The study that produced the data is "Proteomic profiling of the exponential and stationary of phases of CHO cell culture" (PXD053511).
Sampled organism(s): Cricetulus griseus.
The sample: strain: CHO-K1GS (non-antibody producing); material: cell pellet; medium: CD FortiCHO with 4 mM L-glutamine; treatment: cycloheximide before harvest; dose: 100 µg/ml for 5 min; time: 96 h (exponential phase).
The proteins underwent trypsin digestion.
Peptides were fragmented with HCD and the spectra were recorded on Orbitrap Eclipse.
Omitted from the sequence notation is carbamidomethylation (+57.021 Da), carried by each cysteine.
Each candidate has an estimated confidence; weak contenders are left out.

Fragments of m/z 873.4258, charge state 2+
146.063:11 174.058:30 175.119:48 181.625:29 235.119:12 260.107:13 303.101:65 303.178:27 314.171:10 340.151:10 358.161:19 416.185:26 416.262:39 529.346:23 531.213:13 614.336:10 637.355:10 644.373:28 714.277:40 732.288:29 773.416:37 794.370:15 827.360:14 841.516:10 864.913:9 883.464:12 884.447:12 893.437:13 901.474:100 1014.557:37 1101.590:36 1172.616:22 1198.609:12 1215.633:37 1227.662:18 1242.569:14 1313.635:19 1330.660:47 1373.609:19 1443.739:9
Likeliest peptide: (ac)-MELDNSIQEDILQR
Chance of being right: 0.99
Calculated monoisotopic mass: 1744.8302 Da; Backbone bonds with an ion: 13 of 13; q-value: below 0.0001; Species: Cricetulus griseus; Precursor neutral mass: 1744.837 Da
Annotated peaks: 146.063 [a1]; 174.058 [b1]; 175.119 [y1]; 303.101 [b2]; 303.178 [y2]; 340.151 [int. ELD-H2O]; 358.161 [int. ELD]; 416.185 [b3]; 416.262 [y3]; 529.346 [y4]; 531.213 [b4]; 644.373 [y5]; 714.277 [b6-H2O]; 732.288 [b6]; 773.416 [y6]; 827.360 [b7-H2O]; 864.913 [precursor-NH3(2+)]; 883.464 [y7-H2O]; 884.447 [y7-NH3]; 901.474 [y7]; 1014.557 [y8]; 1101.590 [y9]; 1198.609 [y10-NH3]; 1215.633 [y10]; 1313.635 [y11-NH3]; 1330.660 [y11]; 1443.739 [y12]